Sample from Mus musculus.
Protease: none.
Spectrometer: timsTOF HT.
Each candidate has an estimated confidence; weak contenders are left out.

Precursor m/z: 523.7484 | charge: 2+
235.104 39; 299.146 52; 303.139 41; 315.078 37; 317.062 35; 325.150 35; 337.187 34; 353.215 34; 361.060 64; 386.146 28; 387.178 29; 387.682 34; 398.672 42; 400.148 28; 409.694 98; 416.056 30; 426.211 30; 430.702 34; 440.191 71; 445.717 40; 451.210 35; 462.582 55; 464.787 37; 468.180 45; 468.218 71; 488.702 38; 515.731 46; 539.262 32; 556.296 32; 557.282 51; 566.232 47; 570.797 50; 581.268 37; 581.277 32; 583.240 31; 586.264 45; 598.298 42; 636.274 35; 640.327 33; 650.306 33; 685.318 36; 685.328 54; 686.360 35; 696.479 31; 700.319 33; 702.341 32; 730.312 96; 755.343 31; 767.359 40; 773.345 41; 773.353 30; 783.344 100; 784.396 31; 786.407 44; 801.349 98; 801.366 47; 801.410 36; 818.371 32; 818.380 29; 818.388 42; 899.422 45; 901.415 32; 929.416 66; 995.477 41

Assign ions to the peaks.
m/z 235.104: a2
m/z 581.268: y6-NH3
m/z 586.264: b5
m/z 598.298: y6
m/z 685.328: y7
m/z 730.312: b7
m/z 767.359: y8-NH3
m/z 783.344: b8-H2O
m/z 784.396: y8
m/z 801.349: b8
m/z 899.422: y9
m/z 901.415: a9
m/z 929.416: b9

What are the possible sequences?
FDVSHGSAQV - 0.99